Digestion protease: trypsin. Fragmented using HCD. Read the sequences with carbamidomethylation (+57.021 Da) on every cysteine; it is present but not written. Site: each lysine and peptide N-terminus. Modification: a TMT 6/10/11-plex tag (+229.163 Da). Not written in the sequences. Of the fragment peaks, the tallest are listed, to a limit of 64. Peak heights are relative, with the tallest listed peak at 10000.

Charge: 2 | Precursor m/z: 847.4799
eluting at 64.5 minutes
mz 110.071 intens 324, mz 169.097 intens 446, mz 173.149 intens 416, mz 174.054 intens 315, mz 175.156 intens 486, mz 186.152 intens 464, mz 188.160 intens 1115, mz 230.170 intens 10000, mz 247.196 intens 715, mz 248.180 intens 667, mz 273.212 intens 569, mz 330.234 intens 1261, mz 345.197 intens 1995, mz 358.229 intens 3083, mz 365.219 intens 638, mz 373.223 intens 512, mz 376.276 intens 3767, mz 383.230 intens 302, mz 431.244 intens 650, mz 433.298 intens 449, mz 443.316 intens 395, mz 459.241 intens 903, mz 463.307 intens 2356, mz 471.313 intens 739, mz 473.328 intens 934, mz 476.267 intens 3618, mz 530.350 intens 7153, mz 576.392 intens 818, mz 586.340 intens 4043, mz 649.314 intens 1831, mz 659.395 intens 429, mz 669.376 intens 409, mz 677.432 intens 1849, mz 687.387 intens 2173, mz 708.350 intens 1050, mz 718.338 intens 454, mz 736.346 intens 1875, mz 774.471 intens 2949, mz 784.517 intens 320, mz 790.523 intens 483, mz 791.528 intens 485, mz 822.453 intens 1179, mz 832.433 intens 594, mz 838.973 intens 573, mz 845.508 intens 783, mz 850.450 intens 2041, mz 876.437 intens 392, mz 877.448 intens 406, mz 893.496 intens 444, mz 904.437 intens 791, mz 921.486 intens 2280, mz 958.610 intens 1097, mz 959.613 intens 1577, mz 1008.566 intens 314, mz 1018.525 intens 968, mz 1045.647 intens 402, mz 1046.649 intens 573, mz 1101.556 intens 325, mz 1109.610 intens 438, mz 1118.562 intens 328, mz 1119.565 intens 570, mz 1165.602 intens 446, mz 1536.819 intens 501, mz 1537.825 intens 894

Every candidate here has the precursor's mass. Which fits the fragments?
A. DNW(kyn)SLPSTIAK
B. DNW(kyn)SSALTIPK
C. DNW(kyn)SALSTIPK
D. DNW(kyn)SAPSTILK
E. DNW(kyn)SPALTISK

E (DNW(kyn)SPALTISK).

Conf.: 0.90
Marked peaks: intact tag (230.170), b1 (345.197), y1 (376.276), int PALT (383.230), a2 (431.244), b2 (459.241), y2 (463.307), y3 (576.392), b3 (649.314), a4 (708.350), b4-H2O (718.338), b4 (736.346), y5 (790.523), y5 iso1 (791.528), prec-NH3 2+ (838.973), a6 (876.437), a6 iso1 (877.448), b6 (904.437), y7 (958.610), y8 (1045.647), b8 (1118.562)